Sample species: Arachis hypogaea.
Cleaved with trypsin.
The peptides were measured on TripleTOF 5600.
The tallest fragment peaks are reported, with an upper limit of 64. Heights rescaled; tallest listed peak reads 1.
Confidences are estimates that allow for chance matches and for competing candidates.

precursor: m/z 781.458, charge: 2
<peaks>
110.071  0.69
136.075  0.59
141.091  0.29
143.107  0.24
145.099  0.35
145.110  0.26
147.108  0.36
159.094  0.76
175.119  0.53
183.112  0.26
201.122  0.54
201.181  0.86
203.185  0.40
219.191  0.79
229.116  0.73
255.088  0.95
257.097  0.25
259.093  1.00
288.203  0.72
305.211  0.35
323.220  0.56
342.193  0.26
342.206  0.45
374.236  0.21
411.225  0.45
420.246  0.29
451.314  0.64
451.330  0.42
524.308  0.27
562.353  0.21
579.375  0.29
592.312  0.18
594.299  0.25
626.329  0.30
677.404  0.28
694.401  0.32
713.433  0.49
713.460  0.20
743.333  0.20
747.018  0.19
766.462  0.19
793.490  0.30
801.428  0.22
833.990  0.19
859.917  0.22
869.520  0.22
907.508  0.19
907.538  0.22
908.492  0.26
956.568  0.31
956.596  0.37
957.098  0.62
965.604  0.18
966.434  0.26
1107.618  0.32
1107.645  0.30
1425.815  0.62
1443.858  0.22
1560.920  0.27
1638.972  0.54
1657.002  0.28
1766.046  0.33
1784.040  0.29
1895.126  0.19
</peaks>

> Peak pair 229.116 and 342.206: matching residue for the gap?
The difference is 113.090, which corresponds to leucine or isoleucine (L/I), residue mass 113.084.

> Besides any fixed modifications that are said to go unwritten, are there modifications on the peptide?
Affirmative: an iTRAQ 8-plex tag on K11.

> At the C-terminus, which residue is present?
Residue: lysine (K).

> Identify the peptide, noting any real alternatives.
IDIISINVDQK[+304.2054]
Estimated confidence: 99%

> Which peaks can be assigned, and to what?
{"b2": 229.116, "y1": 451.314, "a2": 201.122, "b3": 342.206, "tag ion": 305.211, "y3": 694.401, "y7": 1107.618, "y2": 579.375, "b5-H2O": 524.308, "y2-NH3": 562.353, "y5": 907.508}